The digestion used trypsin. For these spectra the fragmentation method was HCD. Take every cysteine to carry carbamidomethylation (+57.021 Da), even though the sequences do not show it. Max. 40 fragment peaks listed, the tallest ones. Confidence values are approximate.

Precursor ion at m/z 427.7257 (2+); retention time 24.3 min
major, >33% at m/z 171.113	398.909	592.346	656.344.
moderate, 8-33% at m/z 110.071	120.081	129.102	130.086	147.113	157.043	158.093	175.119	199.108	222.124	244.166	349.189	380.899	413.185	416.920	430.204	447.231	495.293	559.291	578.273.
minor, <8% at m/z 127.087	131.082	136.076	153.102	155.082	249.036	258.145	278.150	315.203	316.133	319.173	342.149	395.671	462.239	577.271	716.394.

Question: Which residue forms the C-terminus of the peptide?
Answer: K, lysine.

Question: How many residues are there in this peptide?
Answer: Its length is 8 residues.

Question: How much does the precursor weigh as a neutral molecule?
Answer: 853.437 Da, obtained as 2 × (m/z − 1.00728).

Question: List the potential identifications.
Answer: TPPPM(ox)APK (0.99)

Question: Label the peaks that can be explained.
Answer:
y1-H2O+: 129.10
y1-NH3+: 130.09
y1+: 147.11
a2+: 171.11
b2+: 199.11
y2+: 244.17
b3-H2O+: 278.15
y3+: 315.20
int(PM(ox)A): 316.13
int(PPM(ox)): 342.15
int(PPM(ox)A): 413.19
y4+: 462.24
y5-CH4SO+: 495.29
y5+: 559.29
y6-CH4SO+: 592.35
y6+: 656.34

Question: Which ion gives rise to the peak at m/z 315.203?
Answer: The ion y3+ accounts for m/z 315.203: the last 3 residues (APK), charge 1+.

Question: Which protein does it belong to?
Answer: Synaptopodin 2-like protein (SYNPO2L, Q9H987), residues 705 to 712.

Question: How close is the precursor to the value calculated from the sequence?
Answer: The calculated m/z is 427.7257, so the error is +0.1 ppm.